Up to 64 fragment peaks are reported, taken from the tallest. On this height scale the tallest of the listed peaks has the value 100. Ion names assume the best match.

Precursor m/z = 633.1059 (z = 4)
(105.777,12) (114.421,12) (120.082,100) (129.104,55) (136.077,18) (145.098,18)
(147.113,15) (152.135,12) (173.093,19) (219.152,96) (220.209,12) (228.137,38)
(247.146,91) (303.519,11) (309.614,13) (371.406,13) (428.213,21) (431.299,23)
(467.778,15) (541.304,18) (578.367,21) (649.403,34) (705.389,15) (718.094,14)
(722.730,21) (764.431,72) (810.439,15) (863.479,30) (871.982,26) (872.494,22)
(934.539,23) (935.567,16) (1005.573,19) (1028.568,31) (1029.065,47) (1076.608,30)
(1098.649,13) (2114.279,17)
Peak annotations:
* 147.11 = y1
* 431.30 = y4
* 578.37 = y5
* 649.40 = y6
* 764.43 = y7
* 934.54 = y9
* 467.78 = y9(2+)
* 1005.57 = y10
* 1076.61 = y11
* 871.98 = y16(2+)
* 1028.57 = y19(2+)
* 247.15 = b2
* 129.10 = y1-H2O
* 863.48 = y16-NH3(2+)
* 219.15 = a2
* 228.14 = int. VQ
* 428.21 = int. VQEA
* 120.08 = immonium F
* 136.08 = immonium Y
* 1029.07 = y19(2+) M+1
First choice: VFVQEAIYDKFLAAAVDAFGKVK - near certain
Monoisotopic mass: 2528.3679 Da | Error: +10.5 ppm | Share of listed intensity explained: 75% | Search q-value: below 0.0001 | Protein match: Aldehyde dehydrogenase B (DEACI_0771, A0A8S0WW96) | Taxon: Acididesulfobacillus acetoxydans | Stretches of unproven order: V1-F2, V3-Q4, E5-I7, Y8-L12, A15-V16, G20-V22

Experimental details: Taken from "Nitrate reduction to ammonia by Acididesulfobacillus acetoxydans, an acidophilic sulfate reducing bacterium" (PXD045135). This one is from Acididesulfobacillus acetoxydans. Protease used: trypsin. The spectra come from Orbitrap Exploris 480, and fragmentation was by HCD.